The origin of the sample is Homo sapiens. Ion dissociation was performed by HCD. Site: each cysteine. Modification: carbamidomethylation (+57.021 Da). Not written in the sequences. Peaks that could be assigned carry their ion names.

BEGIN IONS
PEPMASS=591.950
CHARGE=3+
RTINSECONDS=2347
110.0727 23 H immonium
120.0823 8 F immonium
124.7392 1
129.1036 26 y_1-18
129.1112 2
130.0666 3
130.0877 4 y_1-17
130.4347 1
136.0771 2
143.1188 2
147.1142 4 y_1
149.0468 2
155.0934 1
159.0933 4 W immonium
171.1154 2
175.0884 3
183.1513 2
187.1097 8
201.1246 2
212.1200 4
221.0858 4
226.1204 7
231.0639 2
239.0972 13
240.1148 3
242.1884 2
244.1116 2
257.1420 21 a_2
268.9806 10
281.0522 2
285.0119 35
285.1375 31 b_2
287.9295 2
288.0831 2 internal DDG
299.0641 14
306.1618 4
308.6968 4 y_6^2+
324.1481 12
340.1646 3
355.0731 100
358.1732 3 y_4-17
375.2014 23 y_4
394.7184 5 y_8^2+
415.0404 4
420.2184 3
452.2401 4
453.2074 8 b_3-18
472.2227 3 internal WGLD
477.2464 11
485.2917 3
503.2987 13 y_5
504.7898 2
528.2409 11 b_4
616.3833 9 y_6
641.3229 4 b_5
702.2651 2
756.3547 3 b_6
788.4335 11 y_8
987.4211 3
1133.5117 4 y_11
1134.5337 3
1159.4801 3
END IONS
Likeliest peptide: HFWGLDDDGDLKGGNK - 99%
Mods: none
Molecular formula: C78H112N22O26
Bond coverage: 9 of 15